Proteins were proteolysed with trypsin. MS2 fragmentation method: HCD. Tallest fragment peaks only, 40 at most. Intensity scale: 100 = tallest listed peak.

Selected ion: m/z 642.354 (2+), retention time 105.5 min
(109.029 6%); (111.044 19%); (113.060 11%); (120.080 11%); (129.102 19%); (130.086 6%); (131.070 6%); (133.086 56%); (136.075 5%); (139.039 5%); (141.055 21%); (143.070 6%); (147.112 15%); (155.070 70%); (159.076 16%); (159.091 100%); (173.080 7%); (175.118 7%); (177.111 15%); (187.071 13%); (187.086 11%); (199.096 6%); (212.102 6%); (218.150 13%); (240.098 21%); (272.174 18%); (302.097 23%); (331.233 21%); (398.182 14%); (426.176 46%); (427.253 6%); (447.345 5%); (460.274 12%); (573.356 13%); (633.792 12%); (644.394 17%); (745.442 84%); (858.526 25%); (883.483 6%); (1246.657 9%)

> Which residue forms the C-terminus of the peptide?
K, lysine.

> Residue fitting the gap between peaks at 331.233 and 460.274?
The two peaks differ by 129.041; this matches glutamate (E), residue mass 129.043.

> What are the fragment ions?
{"129.102": "y1-H2O", "130.086": "y1-NH3", "147.112": "y1", "159.091": "immonium W", "212.102": "a2", "218.150": "y2", "240.098": "b2", "331.233": "y3", "398.182": "a3", "426.176": "b3", "427.253": "ALEL internal", "460.274": "y4", "573.356": "y5", "644.394": "y6", "745.442": "y7", "858.526": "y8"}

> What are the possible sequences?
(pyro)-QQWITALELAK (confident, 99%)

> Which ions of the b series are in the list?
b2 and b3.

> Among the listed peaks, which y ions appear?
y1, y2, y3, y4, y5, y6, y7 and y8.